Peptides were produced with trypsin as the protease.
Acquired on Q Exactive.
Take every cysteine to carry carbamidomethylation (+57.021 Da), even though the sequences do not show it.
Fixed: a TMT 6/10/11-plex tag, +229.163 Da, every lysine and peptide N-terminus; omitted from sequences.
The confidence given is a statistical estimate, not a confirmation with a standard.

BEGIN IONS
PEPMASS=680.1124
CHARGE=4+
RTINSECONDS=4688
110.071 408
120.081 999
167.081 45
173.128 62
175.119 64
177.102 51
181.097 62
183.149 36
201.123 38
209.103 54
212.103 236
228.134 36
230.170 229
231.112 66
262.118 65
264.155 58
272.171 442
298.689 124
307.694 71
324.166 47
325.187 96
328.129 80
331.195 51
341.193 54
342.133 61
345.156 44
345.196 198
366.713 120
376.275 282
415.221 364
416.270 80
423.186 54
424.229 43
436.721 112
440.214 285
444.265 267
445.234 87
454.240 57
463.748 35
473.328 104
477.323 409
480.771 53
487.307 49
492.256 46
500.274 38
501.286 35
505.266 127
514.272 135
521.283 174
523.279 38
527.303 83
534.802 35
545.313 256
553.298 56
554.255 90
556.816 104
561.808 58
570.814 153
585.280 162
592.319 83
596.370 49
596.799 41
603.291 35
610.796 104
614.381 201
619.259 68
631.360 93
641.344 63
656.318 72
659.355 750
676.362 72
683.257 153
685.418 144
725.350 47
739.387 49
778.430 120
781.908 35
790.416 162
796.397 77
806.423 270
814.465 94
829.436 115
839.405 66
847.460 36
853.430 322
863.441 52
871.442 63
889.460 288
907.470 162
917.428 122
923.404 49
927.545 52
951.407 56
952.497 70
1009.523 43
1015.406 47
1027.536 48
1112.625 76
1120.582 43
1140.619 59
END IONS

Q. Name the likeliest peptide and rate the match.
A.
1) SRESAS(+79.97)PTIPNLDLLEAHTK (fairly confident, 95%)

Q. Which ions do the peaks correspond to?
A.
m/z 376.275: y1
m/z 477.323: y2
m/z 614.381: y3
m/z 307.694: y3^2
m/z 685.418: y4
m/z 814.465: y5
m/z 927.545: y6
m/z 345.196: b4^2
m/z 725.350: b11^2
m/z 839.405: b13^2
m/z 952.497: b15^2
m/z 596.370: y3-18
m/z 298.689: y3-18^2
m/z 829.436: b6-98
m/z 415.221: b6-98^2
m/z 463.748: b7-98^2
m/z 1027.536: b8-98
m/z 514.272: b8-98^2
m/z 554.255: b8-18^2
m/z 1140.619: b9-98
m/z 570.814: b9-98^2
m/z 610.796: b9-18^2
m/z 676.362: b11-98^2
m/z 790.416: b13-98^2
m/z 325.187: IPN internal
m/z 440.214: PNLD internal
m/z 553.298: PNLDL internal
m/z 110.071: Imm-H
m/z 230.170: cleaved tag

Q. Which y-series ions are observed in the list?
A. y1, y2, y3, y4, y5 and y6.

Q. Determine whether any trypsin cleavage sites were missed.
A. The count is 1, after R2.

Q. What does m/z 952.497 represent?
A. Peak at m/z 952.497, assigned b15^2: the first 15 residues (SRESASPTIPNLDLL), charge 2+.

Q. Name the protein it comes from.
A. Lysine-specific demethylase PHF2 (PHF2, O75151), residues 534 to 553.